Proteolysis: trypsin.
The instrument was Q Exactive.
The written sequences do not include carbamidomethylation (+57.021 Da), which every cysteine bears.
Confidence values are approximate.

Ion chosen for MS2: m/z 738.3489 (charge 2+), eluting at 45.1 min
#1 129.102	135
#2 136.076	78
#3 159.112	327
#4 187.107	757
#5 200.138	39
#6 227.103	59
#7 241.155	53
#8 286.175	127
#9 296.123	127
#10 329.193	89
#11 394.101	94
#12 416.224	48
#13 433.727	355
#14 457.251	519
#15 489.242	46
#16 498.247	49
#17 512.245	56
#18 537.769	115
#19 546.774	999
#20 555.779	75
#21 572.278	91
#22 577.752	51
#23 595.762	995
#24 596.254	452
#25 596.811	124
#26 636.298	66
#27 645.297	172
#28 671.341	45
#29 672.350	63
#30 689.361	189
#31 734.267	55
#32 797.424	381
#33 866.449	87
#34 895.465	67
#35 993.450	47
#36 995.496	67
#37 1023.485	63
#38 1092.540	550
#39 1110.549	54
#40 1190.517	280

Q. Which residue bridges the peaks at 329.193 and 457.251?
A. The match is glutamine (Q): gap 128.058, residue mass 128.059.

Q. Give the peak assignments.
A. 329.19: y3, 457.25: y4, 572.28: y5, 797.42: y7, 1190.52: y10, 595.76: y10++, 645.30: y11++, 187.11: b2, 286.18: b3, 866.45: y8-H3PO4, 433.73: y8-H3PO4++, 995.50: y9-H3PO4, 498.25: y9-H3PO4++, 1092.54: y10-H3PO4, 546.77: y10-H3PO4++, 159.11: a2, 689.36: p-H3PO4++, 227.10: internal-PE, 394.10: internal-PES[+79.9663]

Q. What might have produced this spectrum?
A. SVVPES[+79.9663]PKDQGPR
How sure: secure
Next best: none found

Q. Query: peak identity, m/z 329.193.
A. Ion y3 is the peak at m/z 329.193: the last 3 residues (GPR), charge 1+.

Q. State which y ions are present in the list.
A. y3, y4, y5, y7, y10 and y11.